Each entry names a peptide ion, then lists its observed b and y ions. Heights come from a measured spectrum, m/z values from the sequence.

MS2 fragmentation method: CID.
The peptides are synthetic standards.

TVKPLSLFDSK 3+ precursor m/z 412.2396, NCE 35
147.113 9 y1, 165.113 1 b3 2+, 175.090 2 y3 2+, 201.123 292 b2
213.639 1 b4 2+, 234.145 508 y2, 248.624 241 y4 2+, 270.181 49 b5 2+
305.166 359 y5 2+, 313.697 128 b6 2+, 329.218 11 b3, 348.682 285 y6 2+
349.172 285 y3, 370.239 220 b7 2+, 426.271 49 b4, 443.773 49 b8 2+
453.750 16 y8 2+, 496.240 1000 y4, 501.287 372 b9 2+, 517.798 789 y9 2+
539.355 144 b5, 544.803 5 b10 2+, 567.332 60 y10 2+, 609.324 256 y5
626.387 319 b6, 696.356 92 y6, 739.471 123 b7, 809.440 2 y7
906.493 14 y8

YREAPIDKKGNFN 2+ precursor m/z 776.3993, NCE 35
280.129 12 y2, 320.172 27 b2, 354.195 12 y6 2+, 394.172 11 y3
423.211 7 b7 2+, 449.214 41 b3, 451.194 10 y4, 468.251 4 y8 2+
487.259 4 b8 2+, 520.251 124 b4, 551.306 71 b9 2+, 579.289 162 y5
617.304 18 b5, 636.838 135 b11 2+, 707.383 537 y6, 710.373 378 b12 2+
730.388 165 b6, 822.410 47 y7, 845.415 1000 b7, 935.495 16 y8
973.510 211 b8, 1032.547 86 y9, 1101.605 145 b9, 1103.584 52 y10
1158.627 26 b10, 1232.627 41 y11, 1272.670 3 b11

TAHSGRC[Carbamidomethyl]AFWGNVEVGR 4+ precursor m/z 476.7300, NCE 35
166.108 16 y3 2+, 173.092 13 b2, 175.119 13 y1, 199.095 4 b4 2+
204.107 2 b6 3+, 227.606 6 b5 2+, 230.629 23 y4 2+, 232.140 161 y2
257.450 2 b7 3+, 280.164 85 y5 2+, 281.129 6 b8 3+, 305.656 3 b6 2+
310.151 7 b3, 330.152 10 b9 3+, 331.209 487 y3, 337.185 38 y6 2+
385.672 12 b7 2+, 392.179 16 b10 3+, 397.183 16 b4, 411.186 46 b11 3+
421.190 18 b8 2+, 449.200 189 b12 3+, 454.204 12 b5, 460.251 562 y4
484.238 3 y12 3+, 494.725 31 b9 2+, 503.246 9 y13 3+, 525.237 324 b14 3+
532.256 3 y14 3+, 532.270 3 y9 2+, 558.260 47 b15 3+, 559.320 172 y5
567.788 14 y10 2+, 577.267 15 b16 3+, 577.943 7 y15 3+, 587.764 65 b10 2+
601.622 16 y16 3+, 610.306 75 b6, 616.275 138 b11 2+, 673.296 1000 b12 2+
673.363 1000 y6, 722.831 189 b13 2+, 730.384 11 y7, 754.365 5 y13 2+
770.336 2 b7, 787.352 64 b14 2+, 797.881 9 y14 2+, 841.373 2 b8
901.929 1 y16 2+, 988.442 2 b9, 1231.542 1 b11

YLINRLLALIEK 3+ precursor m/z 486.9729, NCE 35
138.581 1 y2 2+, 147.113 3 y1, 195.123 1 y3 2+, 251.665 2 y4 2+
276.155 4 y2, 277.155 109 b2, 287.184 3 y5 2+, 330.695 6 b5 2+
343.726 3 y6 2+, 387.237 22 b6 2+, 389.239 18 y3, 390.239 11 b3
400.268 1 y7 2+, 443.779 25 b7 2+, 478.319 8 y8 2+, 479.298 12 b8 2+
502.324 17 y4, 504.282 1 b4, 535.340 58 y9 2+, 535.840 57 b9 2+
573.361 69 y5, 591.882 1000 y10 2+, 592.382 1000 b10 2+, 648.424 53 y11 2+
656.903 1 b11 2+, 660.383 12 b5, 686.445 32 y6, 773.467 17 b6
799.529 3 y7, 886.551 2 b7, 957.588 4 b8, 1070.672 1 b9

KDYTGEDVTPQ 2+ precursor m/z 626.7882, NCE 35
244.129 655 y2, 283.134 1 b5 2+, 345.177 163 y3, 405.169 1 b7 2+
407.193 26 b3, 444.245 6 y4, 505.227 5 b9 2+, 508.240 24 b4
553.754 34 b10 2+, 559.272 45 y5, 565.262 10 b5, 688.315 5 y6
694.304 93 b6, 745.336 24 y7, 809.331 19 b7, 846.384 29 y8
908.400 219 b8, 1009.447 1000 y9, 1106.500 14 b10, 1124.474 2 y10

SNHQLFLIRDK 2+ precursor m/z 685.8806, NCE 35
202.082 5 b2, 262.140 48 y2, 339.141 99 b3, 364.180 29 b6 2+
396.242 17 y6 2+, 418.241 272 y3, 467.200 253 b4, 477.264 39 b8 2+
516.814 151 y8 2+, 531.325 229 y4, 555.314 268 b9 2+, 580.284 268 b5
585.343 1000 y9 2+, 612.828 407 b10 2+, 642.365 284 y10 2+, 644.409 373 y5
727.352 186 b6, 791.477 527 y6, 840.436 188 b7, 904.561 633 y7
953.520 240 b8, 1032.620 437 y8, 1109.621 95 b9, 1169.679 52 y9
1224.648 169 b10

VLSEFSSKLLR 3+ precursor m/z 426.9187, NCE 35
175.119 2 y1, 201.147 1 y3 2+, 213.160 74 b2, 265.195 1 y4 2+
288.203 2 y2, 300.192 2 b3, 308.711 3 y5 2+, 352.227 4 y6 2+
401.287 5 y3, 425.761 1 y7 2+, 429.234 1 b4, 490.282 12 y8 2+
496.277 2 b9 2+, 529.382 1 y4, 533.798 1000 y9 2+, 552.819 1 b10 2+
576.303 1 b5, 590.340 82 y10 2+, 616.414 2 y5, 663.335 1 b6
703.446 1 y6, 750.367 1 b7, 850.515 1 y7, 878.462 1 b8
991.546 1 b9

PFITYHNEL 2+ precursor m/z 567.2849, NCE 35
245.128 326 b2, 261.145 16 y2, 338.158 1 y5 2+, 358.213 105 b3
375.187 39 y3, 380.195 16 b6 2+, 388.682 8 y6 2+, 437.216 61 b7 2+
445.224 133 y7 2+, 459.260 57 b4, 501.738 1000 b8 2+, 512.246 124 y4
622.324 25 b5, 675.310 87 y5, 759.382 111 b6, 776.357 298 y6
873.425 47 b7, 889.441 451 y7, 1002.468 67 b8, 1036.510 63 y8

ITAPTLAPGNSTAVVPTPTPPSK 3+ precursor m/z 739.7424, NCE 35
215.139 15 b2, 265.153 3 y5 2+, 286.176 15 b3, 313.679 11 y6 2+
331.198 26 y3, 364.203 7 y7 2+, 383.229 69 b4, 412.729 163 y8 2+
428.250 187 y4, 462.263 64 y9 2+, 484.277 42 b5, 529.298 43 y5
547.316 18 y11 2+, 597.361 314 b6, 626.351 76 y6, 641.356 41 y13 2+
668.398 1000 b7, 698.378 208 y14 2+, 726.888 320 y15 2+, 765.451 22 b8
822.472 29 b9, 824.451 871 y8, 917.999 24 y19 2+, 923.520 177 y9
936.515 35 b10, 1022.588 96 y10, 1023.547 66 b11, 1093.625 36 y11
1124.595 36 b12, 1194.673 12 y12, 1195.632 152 b13, 1294.700 128 b14
1393.769 185 b15, 1395.748 42 y14, 1549.822 8 y16

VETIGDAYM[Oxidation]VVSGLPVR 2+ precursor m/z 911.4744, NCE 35
274.187 4 y2, 330.166 27 b3, 371.240 827 y3, 443.250 24 b4
484.324 158 y4, 487.279 1 y9 2+, 500.271 15 b5, 541.346 481 y5
604.329 1 y11 2+, 615.298 38 b6, 628.378 1000 y6, 661.842 7 y12 2+
686.336 61 b7, 690.353 26 y13 2+, 727.446 348 y7, 746.895 111 y14 2+
797.419 306 y15 2+, 826.515 200 y8, 849.399 104 b8, 861.940 29 y16 2+
973.550 269 y9, 996.434 58 b9, 1095.503 135 b10, 1136.613 352 y10
1194.571 396 b11, 1207.650 218 y11, 1281.603 190 b12, 1322.677 148 y12
1338.625 86 b13, 1379.699 440 y13, 1451.709 766 b14, 1492.783 52 y14
1548.761 6 b15, 1593.830 33 y15, 1647.830 121 b16

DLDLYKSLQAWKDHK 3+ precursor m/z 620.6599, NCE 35
200.103 28 y3 2+, 229.118 119 b2, 264.150 25 y4 2+, 284.172 203 y2
344.145 211 b3, 357.190 36 y5 2+, 392.709 43 y6 2+, 399.199 83 y3
418.213 48 b7 2+, 457.229 135 b4, 513.280 177 y8 2+, 527.294 128 y4
538.785 324 b9 2+, 574.303 245 b10 2+, 620.293 8 b5, 667.343 156 b11 2+
702.375 322 y11 2+, 713.373 309 y5, 731.390 176 b12 2+, 748.388 231 b6
758.917 261 y12 2+, 784.410 139 y6, 788.904 1000 b13 2+, 816.431 423 y13 2+
835.420 92 b7, 857.433 617 b14 2+, 912.469 41 y7, 948.504 559 b8
1025.553 28 y8, 1076.562 70 b9, 1112.585 114 y9, 1147.599 39 b10
1333.679 21 b11, 1576.801 5 b13